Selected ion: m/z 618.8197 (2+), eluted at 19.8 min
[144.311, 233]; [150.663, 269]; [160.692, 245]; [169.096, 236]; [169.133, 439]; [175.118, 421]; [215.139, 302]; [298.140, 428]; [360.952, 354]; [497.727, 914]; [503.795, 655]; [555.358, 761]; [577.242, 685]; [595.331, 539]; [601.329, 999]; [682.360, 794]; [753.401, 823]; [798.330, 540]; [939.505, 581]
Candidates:
- PAESVASPVSHR (0.99)
Modified residues: none
Elemental formula: C52H85N17O18
Error: -0.8 ppm
Explained intensity: 37%
Cleavages seen: 6 of 11
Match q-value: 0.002
Specificity: one end was not made by the enzyme
Stretches of unproven order: P1-A2, S4-V5, P8-H11
Peak labels:
169.096 → b2
175.118 → y1
298.140 → b3
595.331 → y5
682.360 → y6
753.401 → y7
939.505 → y9

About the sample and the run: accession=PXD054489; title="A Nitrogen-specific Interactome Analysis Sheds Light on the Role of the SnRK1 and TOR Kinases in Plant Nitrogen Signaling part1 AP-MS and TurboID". The sample originates from Arabidopsis thaliana. Conditions of this sample: strain: PSB-D cell culture; material: cell suspension culture cells. The proteins were cleaved with trypsin. The measurements were made on Q Exactive.